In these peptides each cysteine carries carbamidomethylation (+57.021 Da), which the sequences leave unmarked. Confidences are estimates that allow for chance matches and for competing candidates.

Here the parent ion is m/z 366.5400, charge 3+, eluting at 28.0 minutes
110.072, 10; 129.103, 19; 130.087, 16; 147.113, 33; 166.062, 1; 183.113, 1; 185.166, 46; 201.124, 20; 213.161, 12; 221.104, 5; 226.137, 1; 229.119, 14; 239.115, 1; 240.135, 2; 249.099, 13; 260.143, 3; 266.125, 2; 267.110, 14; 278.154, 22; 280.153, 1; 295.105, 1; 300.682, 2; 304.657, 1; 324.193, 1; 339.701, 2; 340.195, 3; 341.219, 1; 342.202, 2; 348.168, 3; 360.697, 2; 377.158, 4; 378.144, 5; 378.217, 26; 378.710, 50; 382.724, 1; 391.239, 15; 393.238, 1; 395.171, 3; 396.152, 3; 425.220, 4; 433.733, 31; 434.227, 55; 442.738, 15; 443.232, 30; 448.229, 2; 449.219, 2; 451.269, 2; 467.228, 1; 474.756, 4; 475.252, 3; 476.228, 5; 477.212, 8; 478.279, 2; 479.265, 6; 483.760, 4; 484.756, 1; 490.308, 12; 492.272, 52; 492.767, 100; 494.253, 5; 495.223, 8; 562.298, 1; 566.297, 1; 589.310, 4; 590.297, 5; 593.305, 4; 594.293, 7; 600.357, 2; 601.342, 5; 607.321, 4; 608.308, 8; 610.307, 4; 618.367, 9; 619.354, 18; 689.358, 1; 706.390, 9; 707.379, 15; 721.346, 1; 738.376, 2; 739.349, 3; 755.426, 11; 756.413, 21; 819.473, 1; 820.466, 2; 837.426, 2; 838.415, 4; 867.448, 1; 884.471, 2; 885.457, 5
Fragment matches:
147.113 y1
278.154 y2
391.239 y3
490.308 y4
619.354 y5
756.413 y6
378.710 y6^2+
885.457 y7
443.232 y7^2+
492.767 y8^2+
213.161 b2
342.202 b3
479.265 b4
240.135 b4^2+
608.308 b5
304.657 b5^2+
707.379 b6
820.466 b7
129.103 y1-18
130.087 y1-17
260.143 y2-18
867.448 y7-18
434.227 y7-18^2+
483.760 y8-18^2+
324.193 b3-18
590.297 b5-18
185.166 a2
451.269 a4
201.124 internal VE-28
229.119 internal VE
239.115 internal EH-28
249.099 internal EH-18
267.110 internal EH
378.144 internal EHQ[Deamidated]-18
396.152 internal EHQ[Deamidated]
495.223 internal VEHQ[Deamidated]
110.072 Imm-H
First choice: IVEHQ[Deamidated]VLMK
How sure: 0.99
Molecular formula: C49H84N12O14S
Calculated monoisotopic mass: 1096.5951 Da
Intensity explained: 69%
Protein: Calcium/calmodulin-dependent protein kinase type IV (CAMK4, Q16566)
Residues: 191-199
Species: Homo sapiens
Neutral mass: 1096.598 Da
Order taken from the database: none

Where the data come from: Sample origin: Homo sapiens. Digestion was done with trypsin. The data were collected using HCD fragmentation.